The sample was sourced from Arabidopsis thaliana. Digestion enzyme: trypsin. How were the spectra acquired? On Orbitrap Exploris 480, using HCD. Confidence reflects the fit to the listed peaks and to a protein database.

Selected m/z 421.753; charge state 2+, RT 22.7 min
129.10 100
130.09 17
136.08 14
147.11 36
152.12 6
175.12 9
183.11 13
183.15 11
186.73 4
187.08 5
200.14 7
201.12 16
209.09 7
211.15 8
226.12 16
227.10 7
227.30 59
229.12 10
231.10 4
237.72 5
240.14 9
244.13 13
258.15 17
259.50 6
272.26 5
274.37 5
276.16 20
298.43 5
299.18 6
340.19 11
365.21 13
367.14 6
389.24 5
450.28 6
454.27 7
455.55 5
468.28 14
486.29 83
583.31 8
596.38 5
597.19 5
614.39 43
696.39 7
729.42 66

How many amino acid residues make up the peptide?
The peptide is 7 residues long.

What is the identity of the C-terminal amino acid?
The residue is lysine (K).

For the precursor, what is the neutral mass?
The calculation (m/z − 1.00728) × 2 returns 841.491 Da.

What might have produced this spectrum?
LDKPIEK (confidence 0.99)

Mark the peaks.
147.11	y1
276.16	y2
389.24	y3
486.29	y4
614.39	y5
729.42	y6
365.21	y6^2
229.12	b2
454.27	b4
696.39	b6
129.10	y1-H2O
130.09	y1-NH3
258.15	y2-H2O
468.28	y4-H2O
596.38	y5-H2O
299.18	y5-NH3^2
340.19	b3-NH3
201.12	a2
183.15	int PI-CO
211.15	int PI
244.13	int DK

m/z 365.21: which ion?
Ion: y6^2. m/z: 365.21. Corresponds to the last 6 residues (DKPIEK), charge 2+.

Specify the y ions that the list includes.
y1, y2, y3, y4, y5 and y6.

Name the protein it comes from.
GDP-fucose transporter 1 (GFT1, Q84L08), residues 308 to 314.

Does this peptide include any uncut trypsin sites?
The peptide contains none.